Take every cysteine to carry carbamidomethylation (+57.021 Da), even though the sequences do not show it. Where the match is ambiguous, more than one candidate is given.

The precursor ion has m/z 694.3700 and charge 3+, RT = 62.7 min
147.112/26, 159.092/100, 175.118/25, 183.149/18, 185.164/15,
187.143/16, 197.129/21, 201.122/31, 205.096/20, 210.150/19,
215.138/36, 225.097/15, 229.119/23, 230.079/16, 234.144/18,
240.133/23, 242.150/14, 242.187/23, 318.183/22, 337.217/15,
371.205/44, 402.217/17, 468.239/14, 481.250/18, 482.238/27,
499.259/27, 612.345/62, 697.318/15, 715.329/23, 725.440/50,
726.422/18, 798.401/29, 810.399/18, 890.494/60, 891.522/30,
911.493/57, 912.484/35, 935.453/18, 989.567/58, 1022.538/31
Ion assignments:
* 147.112 = y1+
* 234.144 = y2+
* 371.205 = y3+
* 499.259 = y4+
* 612.345 = y5+
* 725.440 = y6+
* 911.493 = y7+
* 912.484 = y15++
* 715.329 = b6+
* 481.250 = y4-H2O+
* 482.238 = y4-NH3+
* 1022.538 = y8-NH3+
* 240.133 = b2-H2O+
* 697.318 = b6-H2O+
* 810.399 = b7-H2O+
* 187.143 = internal IT-CO
* 197.129 = internal IT-H2O
* 201.122 = internal ID-CO
* 215.138 = internal IT
* 225.097 = internal HS
* 229.119 = internal ID
* 242.150 = internal LQ
* 159.092 = immonium W
Suggested sequence: EKDNIDITLQWLIQHSK
Match probability: 99%
Next best: none close
Modified residues: none | Molecular formula: C93H149N25O29 | Theoretical neutral mass: 2080.0953 Da | Share of listed intensity explained: 64% | Bond coverage: 9 of 16

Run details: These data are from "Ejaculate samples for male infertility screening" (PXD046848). Organism of origin: Homo sapiens. Sample details: material: spermatozoa; clinical group: healthy normozoospermic fertile. Protein cleavage by trypsin. Data acquired on Q Exactive HF.